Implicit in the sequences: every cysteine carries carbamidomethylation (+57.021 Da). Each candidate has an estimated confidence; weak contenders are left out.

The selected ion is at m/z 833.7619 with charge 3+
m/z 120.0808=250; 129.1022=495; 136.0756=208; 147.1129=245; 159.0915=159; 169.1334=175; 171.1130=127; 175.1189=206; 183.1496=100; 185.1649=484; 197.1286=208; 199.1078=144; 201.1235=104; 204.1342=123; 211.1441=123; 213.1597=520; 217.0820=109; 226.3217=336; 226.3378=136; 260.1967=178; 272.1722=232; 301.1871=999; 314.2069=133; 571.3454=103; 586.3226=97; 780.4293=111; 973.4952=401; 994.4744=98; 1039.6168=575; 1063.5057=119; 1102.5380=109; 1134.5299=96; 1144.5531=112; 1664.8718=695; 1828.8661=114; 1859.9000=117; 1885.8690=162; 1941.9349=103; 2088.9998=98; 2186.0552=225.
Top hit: VPLLFSDEEDSEVPSGVKPVDLK
Match probability: 60%
Also possible: VLTPTQVMNRPSSISWDGLDPGK via the M+1 peak, probability 15%; something else, probability 25%
Different peptides fit this precursor.
What each peak is for the leading candidate:
120.0808: immonium F
129.1022: y1-H2O
147.1129: y1
169.1334: a2
197.1286: b2
260.1967: y2
571.3454: y5
1039.6168: y10

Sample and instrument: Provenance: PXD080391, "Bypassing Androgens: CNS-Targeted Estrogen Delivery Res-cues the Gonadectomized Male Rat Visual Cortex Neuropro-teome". The biological material was derived from Rattus norvegicus. The sample: strain: Brown Norway; material: visual cortex. Enzyme: trypsin. Data acquired on Orbitrap Exploris 480.